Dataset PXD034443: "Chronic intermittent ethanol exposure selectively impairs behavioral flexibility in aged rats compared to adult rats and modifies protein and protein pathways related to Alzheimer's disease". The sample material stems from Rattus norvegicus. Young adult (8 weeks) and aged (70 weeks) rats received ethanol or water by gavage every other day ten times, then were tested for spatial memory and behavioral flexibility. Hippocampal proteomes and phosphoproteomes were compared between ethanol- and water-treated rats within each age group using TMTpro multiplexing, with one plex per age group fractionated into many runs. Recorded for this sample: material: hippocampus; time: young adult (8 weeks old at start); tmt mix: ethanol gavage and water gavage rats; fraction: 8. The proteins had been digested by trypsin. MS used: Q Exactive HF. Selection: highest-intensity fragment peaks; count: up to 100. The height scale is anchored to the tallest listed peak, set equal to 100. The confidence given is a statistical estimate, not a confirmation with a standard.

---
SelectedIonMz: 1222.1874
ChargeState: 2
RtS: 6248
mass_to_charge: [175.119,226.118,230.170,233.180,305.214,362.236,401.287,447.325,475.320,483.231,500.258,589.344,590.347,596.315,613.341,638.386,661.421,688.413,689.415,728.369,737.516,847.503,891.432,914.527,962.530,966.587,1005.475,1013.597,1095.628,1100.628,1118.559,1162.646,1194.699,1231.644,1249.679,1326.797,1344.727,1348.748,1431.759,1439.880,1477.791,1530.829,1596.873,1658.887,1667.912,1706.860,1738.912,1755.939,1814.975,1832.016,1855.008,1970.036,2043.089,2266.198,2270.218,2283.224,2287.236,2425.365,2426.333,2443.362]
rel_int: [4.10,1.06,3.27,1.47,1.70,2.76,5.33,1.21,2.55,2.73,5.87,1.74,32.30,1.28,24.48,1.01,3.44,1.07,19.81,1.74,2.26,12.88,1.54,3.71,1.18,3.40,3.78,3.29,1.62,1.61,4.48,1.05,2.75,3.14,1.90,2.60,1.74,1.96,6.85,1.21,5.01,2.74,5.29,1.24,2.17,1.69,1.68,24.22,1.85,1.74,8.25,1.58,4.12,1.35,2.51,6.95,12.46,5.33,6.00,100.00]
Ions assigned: 175.12 (y1), 401.29 (y3), 847.50 (y7), 962.53 (y8), 1162.65 (y10), 1249.68 (y11), 1348.75 (y12), 1477.79 (y13), 1706.86 (y15), 737.52 (b1), 966.59 (b3), 1095.63 (b4), 1194.70 (b5), 1596.87 (b9), 1667.91 (b10), 1814.98 (b11), 2043.09 (b13), 2443.36 (p), 305.21 (intact tag)
Proposed sequence: (tmtpro)-K(tmtpro)NDEVSSLDAFLDLIR (0.99)
Error: -0.5 ppm
Intensity explained: 42%
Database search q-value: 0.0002